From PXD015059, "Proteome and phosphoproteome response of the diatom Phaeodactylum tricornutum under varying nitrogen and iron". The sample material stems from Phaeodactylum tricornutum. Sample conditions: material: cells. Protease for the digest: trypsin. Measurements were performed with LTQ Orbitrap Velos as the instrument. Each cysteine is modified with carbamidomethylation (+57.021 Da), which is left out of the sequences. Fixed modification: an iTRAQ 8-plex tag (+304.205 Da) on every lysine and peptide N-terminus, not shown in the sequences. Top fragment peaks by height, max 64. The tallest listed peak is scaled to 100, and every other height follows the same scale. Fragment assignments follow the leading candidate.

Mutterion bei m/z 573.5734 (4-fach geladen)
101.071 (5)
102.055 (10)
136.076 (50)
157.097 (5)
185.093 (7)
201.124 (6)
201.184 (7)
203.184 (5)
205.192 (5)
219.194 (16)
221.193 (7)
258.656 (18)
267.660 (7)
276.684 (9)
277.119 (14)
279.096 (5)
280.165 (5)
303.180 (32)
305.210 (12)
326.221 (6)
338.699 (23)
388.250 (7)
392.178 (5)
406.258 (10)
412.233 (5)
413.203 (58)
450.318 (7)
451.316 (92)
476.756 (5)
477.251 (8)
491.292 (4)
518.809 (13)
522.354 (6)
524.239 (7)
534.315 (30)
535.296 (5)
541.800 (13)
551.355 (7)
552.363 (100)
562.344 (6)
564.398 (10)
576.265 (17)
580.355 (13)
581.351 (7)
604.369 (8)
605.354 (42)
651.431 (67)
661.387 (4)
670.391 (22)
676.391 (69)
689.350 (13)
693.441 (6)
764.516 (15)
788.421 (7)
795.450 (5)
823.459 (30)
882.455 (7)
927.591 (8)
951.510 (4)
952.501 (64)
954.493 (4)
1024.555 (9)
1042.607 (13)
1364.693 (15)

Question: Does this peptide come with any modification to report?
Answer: No.

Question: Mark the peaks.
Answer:
451.316	y1
552.363	y2
276.684	y2^2
651.431	y3
326.221	y3^2
764.516	y4
1042.607	y6
670.391	y9^2
406.258	b1
534.315	b2
605.354	b3
676.391	b4
823.459	b5
952.501	b6
1364.693	b10
661.387	y9-H2O^2
157.097	int. PS-CO
185.093	int. PS
201.124	int. SL
277.119	int. FE
279.096	int. DY
392.178	int. LDY
413.203	int. PSLD
576.265	int. PSLDY
689.350	int. PSLDYI
101.071	Q immonium
102.055	E immonium
136.076	Y immonium
305.210	whole tag

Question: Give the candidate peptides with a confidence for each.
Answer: TQAAFEPSLDYIVTK
Posterior probability: 0.99

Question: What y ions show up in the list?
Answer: y1, y2, y3, y4, y6 and y9.

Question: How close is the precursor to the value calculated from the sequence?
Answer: The error is -1.1 ppm, given a calculated m/z of 573.5740.

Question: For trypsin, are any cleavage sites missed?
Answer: No.

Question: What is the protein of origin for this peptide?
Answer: Carbamoyl phosphate synthase arginine-specific large chain (PHATRDRAFT_24195, B7GEG8), residues 712 to 726.